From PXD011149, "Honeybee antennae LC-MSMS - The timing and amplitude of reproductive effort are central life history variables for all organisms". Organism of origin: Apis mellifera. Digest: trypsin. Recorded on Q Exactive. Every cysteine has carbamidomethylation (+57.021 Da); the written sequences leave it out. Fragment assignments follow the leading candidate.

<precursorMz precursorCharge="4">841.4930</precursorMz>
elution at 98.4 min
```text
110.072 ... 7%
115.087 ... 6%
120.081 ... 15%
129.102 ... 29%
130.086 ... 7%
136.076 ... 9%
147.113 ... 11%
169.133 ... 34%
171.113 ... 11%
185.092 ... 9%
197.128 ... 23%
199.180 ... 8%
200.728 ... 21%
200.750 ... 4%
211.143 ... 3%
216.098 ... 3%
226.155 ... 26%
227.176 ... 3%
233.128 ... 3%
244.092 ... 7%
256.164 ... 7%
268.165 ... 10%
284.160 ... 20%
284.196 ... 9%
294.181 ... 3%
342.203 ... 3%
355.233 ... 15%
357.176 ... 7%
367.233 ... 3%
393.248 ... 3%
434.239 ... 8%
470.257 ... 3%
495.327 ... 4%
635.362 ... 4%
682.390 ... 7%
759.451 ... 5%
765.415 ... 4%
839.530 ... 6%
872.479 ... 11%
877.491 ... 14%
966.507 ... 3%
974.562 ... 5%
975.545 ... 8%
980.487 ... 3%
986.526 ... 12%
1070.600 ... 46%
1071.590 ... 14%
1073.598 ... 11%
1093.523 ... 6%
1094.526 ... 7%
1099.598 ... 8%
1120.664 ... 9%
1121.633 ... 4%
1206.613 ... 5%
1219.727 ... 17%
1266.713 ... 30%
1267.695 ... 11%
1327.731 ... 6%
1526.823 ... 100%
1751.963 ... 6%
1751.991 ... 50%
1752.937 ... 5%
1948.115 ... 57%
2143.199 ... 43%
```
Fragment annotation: 147.113 is y1 +K; 759.451 is y6; 1070.600 is y9 +PVD; 1266.713 is y11 +PV; 1526.823 is y13 +PY; 1751.991 is y15 +PK; 1948.115 is y17 +PV; 974.562 is y17²⁺; 171.113 is b2 +VA; 284.196 is b3 +I; 355.233 is b4 +A; 1120.664 is b11; 1219.727 is b12 +V; 129.102 is y1-H2O; 130.086 is y1-NH3; 169.133 is internal PV-CO; 197.128 is internal PV; 226.155 is internal KP; 256.164 is internal AIA; 268.165 is internal PVA; 294.181 is internal PVP; 367.233 is internal PVAV; 393.248 is internal VPVP; 682.390 is internal PVPKPY; 136.076 is Imm-Y
Candidate: VAIAIQEKPVAVPVPVPKPYPVPVDRPYPVK
Confidence: high
Also possible: none found
Share of listed intensity explained: 62%
Backbone bonds with an ion: 12 of 30
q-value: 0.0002
Protein match: Cuticular protein precursor (409002, A0A7M6UWI2)
Neutral mass: 3361.943 Da
Order not shown by the fragments: V1-A2, I5-A11, P13-V14, P15-V16, P17-K18, P19-Y20, P21-V22, P23-D25, R26-V30